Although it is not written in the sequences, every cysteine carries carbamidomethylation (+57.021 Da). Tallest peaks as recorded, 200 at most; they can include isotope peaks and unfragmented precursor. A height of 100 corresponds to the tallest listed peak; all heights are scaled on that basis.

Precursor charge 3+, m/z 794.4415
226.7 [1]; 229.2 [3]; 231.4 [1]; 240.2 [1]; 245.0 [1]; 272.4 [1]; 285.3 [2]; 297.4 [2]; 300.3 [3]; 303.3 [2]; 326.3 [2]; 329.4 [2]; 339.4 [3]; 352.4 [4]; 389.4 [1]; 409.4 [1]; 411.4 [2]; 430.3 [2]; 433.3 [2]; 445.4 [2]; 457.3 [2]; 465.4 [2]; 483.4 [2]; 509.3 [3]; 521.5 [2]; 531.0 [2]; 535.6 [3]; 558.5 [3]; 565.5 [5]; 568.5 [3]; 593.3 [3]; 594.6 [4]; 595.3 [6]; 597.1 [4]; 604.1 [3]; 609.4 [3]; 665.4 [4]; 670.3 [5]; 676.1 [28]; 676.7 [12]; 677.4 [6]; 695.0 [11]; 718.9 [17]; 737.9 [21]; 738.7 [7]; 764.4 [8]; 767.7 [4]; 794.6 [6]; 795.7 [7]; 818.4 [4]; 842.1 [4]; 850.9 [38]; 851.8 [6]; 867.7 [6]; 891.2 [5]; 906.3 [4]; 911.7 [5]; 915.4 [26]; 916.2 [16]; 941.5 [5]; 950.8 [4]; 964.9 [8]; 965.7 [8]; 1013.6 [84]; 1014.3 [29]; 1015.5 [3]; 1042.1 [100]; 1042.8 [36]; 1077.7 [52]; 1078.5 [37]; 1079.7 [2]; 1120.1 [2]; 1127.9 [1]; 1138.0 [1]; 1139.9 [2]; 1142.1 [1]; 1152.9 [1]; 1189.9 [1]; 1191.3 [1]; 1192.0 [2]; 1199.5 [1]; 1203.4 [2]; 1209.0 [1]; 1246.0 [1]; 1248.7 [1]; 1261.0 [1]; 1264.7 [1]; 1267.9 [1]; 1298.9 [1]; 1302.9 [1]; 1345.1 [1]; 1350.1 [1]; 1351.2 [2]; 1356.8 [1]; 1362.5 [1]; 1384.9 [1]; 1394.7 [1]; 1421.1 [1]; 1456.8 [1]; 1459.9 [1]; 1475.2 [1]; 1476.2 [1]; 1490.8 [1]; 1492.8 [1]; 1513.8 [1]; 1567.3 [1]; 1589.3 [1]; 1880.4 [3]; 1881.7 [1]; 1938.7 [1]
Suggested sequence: NLAGPVEIIGN(+0.98)IMEISNLLNKK - 60%
Measured neutral mass: 2380.303 Da
Ion assignments:
465.4 → y8++
595.3 → y10++
597.1 → b12++
676.1 → y18+++
695.0 → y19+++
718.9 → y20+++
737.9 → y13++
842.1 → y15-H2O++
850.9 → y15++
911.7 → y8-H2O
915.4 → y16++
1013.6 → y18++
1042.1 → y19++
1077.7 → y20++

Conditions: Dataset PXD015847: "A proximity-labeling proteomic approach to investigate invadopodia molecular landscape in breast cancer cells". Sample species: Homo sapiens. Sample details: strain: MDA-MB-231; material: cells; extract: avidin pulldown of biotinylated proteins. Proteins were digested with trypsin. Recorded on LTQ Orbitrap Velos. The fragment scans are low resolution (about ±0.5 m/z).